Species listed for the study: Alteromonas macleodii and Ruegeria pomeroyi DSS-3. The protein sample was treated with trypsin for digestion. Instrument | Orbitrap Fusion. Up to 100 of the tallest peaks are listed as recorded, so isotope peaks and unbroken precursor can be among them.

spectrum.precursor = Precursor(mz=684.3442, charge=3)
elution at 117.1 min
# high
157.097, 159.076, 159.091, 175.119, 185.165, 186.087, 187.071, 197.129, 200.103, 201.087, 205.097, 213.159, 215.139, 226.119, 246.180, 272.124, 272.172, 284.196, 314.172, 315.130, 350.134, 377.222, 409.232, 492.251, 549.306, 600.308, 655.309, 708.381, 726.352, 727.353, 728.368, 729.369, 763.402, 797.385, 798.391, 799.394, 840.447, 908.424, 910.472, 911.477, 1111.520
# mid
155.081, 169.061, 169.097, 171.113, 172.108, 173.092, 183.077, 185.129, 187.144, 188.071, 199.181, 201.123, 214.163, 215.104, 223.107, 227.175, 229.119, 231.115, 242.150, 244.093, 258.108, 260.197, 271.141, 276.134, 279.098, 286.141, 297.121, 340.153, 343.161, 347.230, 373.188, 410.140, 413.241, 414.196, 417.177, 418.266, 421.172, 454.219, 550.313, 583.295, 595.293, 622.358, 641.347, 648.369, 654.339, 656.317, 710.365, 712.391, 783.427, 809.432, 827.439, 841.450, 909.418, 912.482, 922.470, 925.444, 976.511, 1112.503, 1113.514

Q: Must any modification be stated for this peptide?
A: No, none.

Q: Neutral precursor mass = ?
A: 2050.011 Da, the result of (m/z minus 1.00728) times 3.

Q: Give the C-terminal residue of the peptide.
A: Lysine (K)

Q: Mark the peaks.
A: 246.180 (y(2)), 347.230 (y(3)), 418.266 (y(4)), 549.306 (y(5)), 648.369 (y(6)), 763.402 (y(7)), 910.472 (y(8)), 726.352 (y(14) 2+), 226.119 (b(2)), 373.188 (b(3)), 600.308 (b(5)), 728.368 (b(7)), 827.439 (b(8)), 201.123 (y(4)-NH3 2+), 583.295 (b(5)-NH3), 710.365 (b(7)-H2O), 809.432 (b(8)-H2O), 286.141 (GVE internal), 297.121 (EGQ-H2O internal), 315.130 (EGQ internal), 343.161 (GVEG internal), 414.196 (VEGQ internal), 417.177 (DVMA internal), 550.313 (y(5) M+1), 729.369 (b(7) M+1), 911.477 (y(8) M+1), 912.482 (y(8) M+2)

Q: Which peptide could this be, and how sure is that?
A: QPFQVAGVEGQFDVMATVK, firm, 99%
Probably co-isolated: VLAELDAAGVDAQAAYDMVK/3 at m/z 684.01, with 213.159 (b(2)), 284.196 (b(3)), 377.222 (y(3)), 413.241 (b(4)), 492.251 (y(4)), 641.347 (b(6)), 655.309 (y(5)), 712.391 (b(7)), 783.427 (b(8)), 797.385 (y(7)), 840.447 (b(9)), 925.444 (y(8))